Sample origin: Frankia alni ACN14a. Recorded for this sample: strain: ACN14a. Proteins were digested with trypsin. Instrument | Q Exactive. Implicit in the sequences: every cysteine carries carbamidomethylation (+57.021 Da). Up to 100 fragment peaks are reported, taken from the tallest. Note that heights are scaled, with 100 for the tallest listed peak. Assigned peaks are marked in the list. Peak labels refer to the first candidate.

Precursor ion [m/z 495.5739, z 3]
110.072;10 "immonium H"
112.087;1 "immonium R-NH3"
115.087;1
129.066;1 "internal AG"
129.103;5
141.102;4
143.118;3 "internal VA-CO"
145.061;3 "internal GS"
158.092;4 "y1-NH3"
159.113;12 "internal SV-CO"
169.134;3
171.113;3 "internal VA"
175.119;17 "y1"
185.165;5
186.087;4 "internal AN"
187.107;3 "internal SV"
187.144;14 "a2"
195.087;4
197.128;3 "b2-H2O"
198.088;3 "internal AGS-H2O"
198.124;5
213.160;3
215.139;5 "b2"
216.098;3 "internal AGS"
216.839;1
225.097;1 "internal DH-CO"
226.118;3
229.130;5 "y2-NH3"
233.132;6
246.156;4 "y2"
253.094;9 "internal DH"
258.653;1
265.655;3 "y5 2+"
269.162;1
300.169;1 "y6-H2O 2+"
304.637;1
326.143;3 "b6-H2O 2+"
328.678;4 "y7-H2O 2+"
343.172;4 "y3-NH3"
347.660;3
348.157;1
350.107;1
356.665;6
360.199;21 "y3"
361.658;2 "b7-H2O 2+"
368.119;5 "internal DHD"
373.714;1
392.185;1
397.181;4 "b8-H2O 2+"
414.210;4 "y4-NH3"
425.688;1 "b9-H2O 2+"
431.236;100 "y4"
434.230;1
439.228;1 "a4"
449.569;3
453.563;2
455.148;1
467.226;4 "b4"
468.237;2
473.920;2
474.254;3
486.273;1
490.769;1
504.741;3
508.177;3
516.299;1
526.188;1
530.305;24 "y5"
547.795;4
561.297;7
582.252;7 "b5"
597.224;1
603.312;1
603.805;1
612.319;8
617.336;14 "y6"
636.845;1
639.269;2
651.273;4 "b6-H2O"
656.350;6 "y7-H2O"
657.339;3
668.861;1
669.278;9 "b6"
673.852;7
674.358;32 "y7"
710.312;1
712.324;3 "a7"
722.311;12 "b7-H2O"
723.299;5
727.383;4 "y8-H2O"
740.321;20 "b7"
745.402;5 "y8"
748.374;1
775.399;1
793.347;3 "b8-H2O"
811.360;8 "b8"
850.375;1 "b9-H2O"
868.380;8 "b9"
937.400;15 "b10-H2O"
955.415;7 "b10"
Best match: TLDHDSAAGSVANAR (0.99)
Modifications: none | Error: -1.1 ppm | Bonds covered: 12 of 14 | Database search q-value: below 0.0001 | Protein: Plasmid partitioning protein (FRAAL0639, Q0RSZ0) | Observed mass: 1483.700 Da | Residues whose order the peaks leave open: T1-L2, D3-H4